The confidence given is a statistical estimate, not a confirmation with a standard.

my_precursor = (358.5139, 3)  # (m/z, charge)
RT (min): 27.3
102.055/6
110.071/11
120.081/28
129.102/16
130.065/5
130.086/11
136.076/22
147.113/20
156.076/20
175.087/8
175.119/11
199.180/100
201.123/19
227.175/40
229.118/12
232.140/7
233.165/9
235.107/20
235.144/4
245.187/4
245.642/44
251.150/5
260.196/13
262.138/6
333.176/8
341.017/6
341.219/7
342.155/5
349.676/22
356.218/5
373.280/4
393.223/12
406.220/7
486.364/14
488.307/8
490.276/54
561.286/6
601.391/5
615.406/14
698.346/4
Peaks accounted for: 102.06 is immonium E; 110.07 is immonium H; 120.08 is immonium F; 129.10 is y1-H2O; 130.09 is y1-NH3; 147.11 is y1; 235.11 is a2; 333.18 is y3; 349.68 is y6 2+; 406.22 is y7 2+; 561.29 is y5; 698.35 is y6
Best match: DFIHDIGEK (prob. 99%)
Molecular formula: C48H72N12O16; Error: +0.9 ppm; Intensity explained: 25%; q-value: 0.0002; Residues the ladder does not order: D1-F2, D5-I6, G7-E8

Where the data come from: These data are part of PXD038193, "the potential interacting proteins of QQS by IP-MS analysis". The sample originates from Arabidopsis thaliana. Sample details: material: anthers; time: flower stage 12-15; genotype: wild type; extract: anti-FLAG immunoprecipitation. Enzyme: trypsin. The spectra come from LTQ, and fragmentation was by HCD.